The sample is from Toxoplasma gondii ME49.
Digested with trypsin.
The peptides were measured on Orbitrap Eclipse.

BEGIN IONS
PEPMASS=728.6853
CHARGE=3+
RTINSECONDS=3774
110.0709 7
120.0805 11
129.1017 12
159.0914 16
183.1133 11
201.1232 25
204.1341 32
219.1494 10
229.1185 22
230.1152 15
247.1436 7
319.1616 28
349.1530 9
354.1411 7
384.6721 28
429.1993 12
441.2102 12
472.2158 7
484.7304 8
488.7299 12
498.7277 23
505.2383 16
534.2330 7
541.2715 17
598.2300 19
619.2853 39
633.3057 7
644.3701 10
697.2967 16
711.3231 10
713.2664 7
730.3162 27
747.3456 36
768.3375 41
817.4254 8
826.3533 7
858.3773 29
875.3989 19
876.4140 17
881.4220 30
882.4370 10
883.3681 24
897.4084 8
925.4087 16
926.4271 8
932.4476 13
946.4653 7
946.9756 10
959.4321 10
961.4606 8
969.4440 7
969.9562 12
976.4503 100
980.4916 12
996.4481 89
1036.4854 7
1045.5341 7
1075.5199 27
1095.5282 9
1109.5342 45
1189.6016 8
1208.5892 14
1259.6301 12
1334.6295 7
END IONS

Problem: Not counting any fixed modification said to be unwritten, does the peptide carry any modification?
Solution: Yes, this peptide has oxidation on M4.

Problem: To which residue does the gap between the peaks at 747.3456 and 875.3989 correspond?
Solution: Delta = 128.0533; match: glutamine (Q) (residue mass 128.0586).

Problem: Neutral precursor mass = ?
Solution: A neutral mass of 2183.034 Da follows from (m/z − 1.00728) × 3.

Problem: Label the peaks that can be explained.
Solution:
mz,ion
976.4503,y8
996.4481,b9
1109.5342,b10
619.2853,y5
747.3456,y6
204.1341,y2
858.3773,y7-NH3
319.1616,y3
1075.5199,y9
730.3162,y6-NH3
201.1232,a2
498.7277,b9(2+)
229.1185,b2
875.3989,y7
598.2300,int. PM[Oxidation]THD
505.2383,y4
925.4087,b8
697.2967,int. PM[Oxidation]THDV
159.0914,immonium W
230.1152,int. TQ
1208.5892,b11
932.4476,b9-CH4SO
1259.6301,y11
429.1993,y7-H2O(2+)
969.9562,y17-NH3(2+)
488.7299,y8(2+)
129.1017,y1-H2O
959.4321,y8-NH3
711.3231,b6
472.2158,int. TQQN
354.1411,int. THD
110.0709,immonium H
1045.5341,b10-CH4SO

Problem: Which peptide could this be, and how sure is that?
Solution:
1. IDPM[Oxidation]THDVALVTQQNWDGK	99%

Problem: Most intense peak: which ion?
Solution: m/z 976.4503, ion y8, the last 8 residues (TQQNWDGK), charge 1+.